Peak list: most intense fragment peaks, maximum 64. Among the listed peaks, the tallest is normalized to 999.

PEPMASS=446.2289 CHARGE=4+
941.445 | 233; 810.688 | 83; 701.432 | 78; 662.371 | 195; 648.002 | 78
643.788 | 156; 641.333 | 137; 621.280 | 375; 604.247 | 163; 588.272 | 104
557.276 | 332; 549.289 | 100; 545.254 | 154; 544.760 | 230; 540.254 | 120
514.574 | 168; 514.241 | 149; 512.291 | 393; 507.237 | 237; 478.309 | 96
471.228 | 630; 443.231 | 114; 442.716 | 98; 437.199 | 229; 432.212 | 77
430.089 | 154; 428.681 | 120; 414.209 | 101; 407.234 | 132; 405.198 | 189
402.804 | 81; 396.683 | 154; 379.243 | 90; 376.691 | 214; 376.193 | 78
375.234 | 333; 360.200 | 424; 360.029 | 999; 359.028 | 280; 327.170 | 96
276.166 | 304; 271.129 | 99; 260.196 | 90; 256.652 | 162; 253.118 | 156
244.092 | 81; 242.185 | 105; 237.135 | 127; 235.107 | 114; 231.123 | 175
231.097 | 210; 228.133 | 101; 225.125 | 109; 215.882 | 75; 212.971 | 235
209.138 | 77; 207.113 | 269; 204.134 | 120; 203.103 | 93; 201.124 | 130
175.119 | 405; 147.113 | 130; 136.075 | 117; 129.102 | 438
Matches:
1. LKHVESFGDQEHVTR (0.99)
Modified residues: none | Chemical formula: C77H120N24O25 | Monoisotopic mass: 1780.8856 Da | Backbone bonds with an ion: 12 of 14 | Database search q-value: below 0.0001 | Protein's organism: Bos taurus | Stretches of unproven order: L1-K2, D9-Q10
Labelled peaks:
175.12,y1
242.19,b2
256.65,y4(2+)
276.17,y2
375.23,y3
376.19,y6-H2O(2+)
376.69,y6-NH3(2+)
379.24,b3
442.72,y7(2+)
471.23,y8(2+)
478.31,b4
512.29,y4
514.24,y13(3+)
514.57,y13(3+) M+1
544.76,y9(2+)
588.27,y10(2+)
641.33,y5
643.79,y11-H2O(2+)
941.45,y8

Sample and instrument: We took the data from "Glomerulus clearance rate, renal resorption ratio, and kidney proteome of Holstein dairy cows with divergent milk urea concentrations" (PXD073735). The sample derives from Bos taurus. Conditions of this sample: strain: German Holstein; material: kidney cortex and medulla; medium: total mixed ration, 15% crude protein. Protein digestion was performed with trypsin. The instrument used was Q Exactive HF.